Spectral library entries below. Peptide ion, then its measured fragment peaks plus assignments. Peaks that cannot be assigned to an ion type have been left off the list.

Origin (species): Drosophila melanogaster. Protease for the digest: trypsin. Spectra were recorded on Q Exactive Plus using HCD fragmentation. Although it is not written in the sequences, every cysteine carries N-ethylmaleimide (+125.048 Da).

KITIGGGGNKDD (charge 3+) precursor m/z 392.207
84.081 <100> <imm(K-17)>,
86.097 <87> <imm(L/I)>,
87.056 <36> <imm(N)>,
88.040 <12> <imm(D)>,
101.108 <5> <a1>,
116.035 <6> <y1-18>,
134.045 <27> <y1>,
172.072 <9> <internal GGG>,
214.191 <7> <a2>,
224.176 <5> <b2-18>,
229.093 <5> <internal GGN>,
242.186 <8> <b2>,
246.108 <6> <y4^2+>,
249.072 <7> <y2>,
257.173 <9> <b5^2+>,
266.106 <6> <y5-17^2+>,
274.619 <10> <y5^2+>,
294.125 <6> <y6-18^2+>,
294.617 <6> <y6-17^2+>,
303.130 <35> <y6^2+>,
322.636 <6> <y7-18^2+>,
325.223 <5> <b3-18>,
331.641 <16> <y7^2+>,
342.706 <15> <b8^2+>,
343.234 <26> <b3>,
351.146 <4> <y8-18^2+>,
377.167 <17> <y3>,
386.205 <4> <p-18^3+>,
415.193 <6> <internal GNKD>,
428.324 <11> <a4>,
456.319 <15> <b4>,
485.345 <5> <a5>,
491.210 <21> <y4>,
495.330 <5> <b5-18>,
513.341 <16> <b5>,
531.205 <5> <y5-17>,
548.232 <31> <y5>,
570.361 <8> <b6>,
605.253 <25> <y6>,
662.274 <11> <y7>,
719.296 <20> <y8>
Chance of being right: 99%

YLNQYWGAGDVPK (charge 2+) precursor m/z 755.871
129.103 <100> <y1-18>,
130.086 <25> <y1-17>,
136.076 <95> <imm(Y)>,
147.113 <42> <y1>,
186.088 <10> <internal GAG>,
226.155 <15> <y2-18>,
244.094 <11> <internal AGD>,
244.166 <66> <y2>,
249.160 <51> <a2>,
277.155 <22> <b2>,
343.236 <11> <y3>,
391.196 <15> <b3>,
406.174 <13> <internal NQY>,
515.286 <11> <y5>,
519.258 <15> <b4>,
643.342 <30> <y7>,
674.341 <17> <y12^2+>,
829.419 <37> <y8>,
992.483 <34> <y9>,
1103.525 <11> <y10-17>,
1120.547 <11> <y10>,
1234.587 <19> <y11>
Chance of being right: 99%

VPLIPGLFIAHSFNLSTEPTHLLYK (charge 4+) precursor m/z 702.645
197.129 <35> <b2>,
199.181 <15> <internal LI-28>,
200.140 <4> <internal NL-28>,
211.144 <99> <internal PL>,
227.176 <5> <internal LI>,
228.134 <15> <internal NL>,
268.166 <14> <internal IPG>,
292.202 <4> <b3-18>,
310.176 <11> <y2>,
310.213 <52> <b3>,
324.228 <45> <internal PLI>,
337.205 <4> <y5^2+>,
395.302 <29> <a4>,
415.235 <12> <internal PGLF>,
423.261 <8> <y3>,
423.297 <34> <b4>,
436.256 <38> <y7^2+>,
449.252 <5> <internal PTHL>,
491.773 <10> <y8-18^2+>,
500.777 <4> <y8^2+>,
528.318 <8> <internal PGLFI>,
536.345 <6> <y4>,
542.783 <22> <y9-17^2+>,
551.301 <4> <y9^2+>,
562.336 <11> <internal PTHLL>,
594.815 <6> <y10^2+>,
596.308 <5> <y15^3+>,
642.842 <7> <y11-17^2+>,
673.407 <9> <y5>,
677.876 <16> <y24^4+>,
678.127 <18> <y24^4+ 13C>,
725.397 <9> <internal PTHLLY>,
753.927 <19> <b14^2+>,
757.429 <5> <y6-17>,
763.415 <7> <y20^3+>,
774.451 <9> <y6>,
825.429 <8> <y14^2+>,
837.529 <6> <b8>,
871.504 <100> <y7>,
893.959 <9> <y15^2+>,
929.479 <14> <y16^2+>,
986.022 <6> <y17^2+>,
1000.547 <17> <y8>,
1059.553 <11> <y18^2+>,
1084.557 <18> <y9-17>,
1101.594 <28> <y9>,
1144.606 <9> <y20^2+>,
1188.626 <23> <y10>,
1284.680 <4> <y11-17>,
1301.710 <4> <y11>,
1415.754 <4> <y12>
Chance of being right: 99%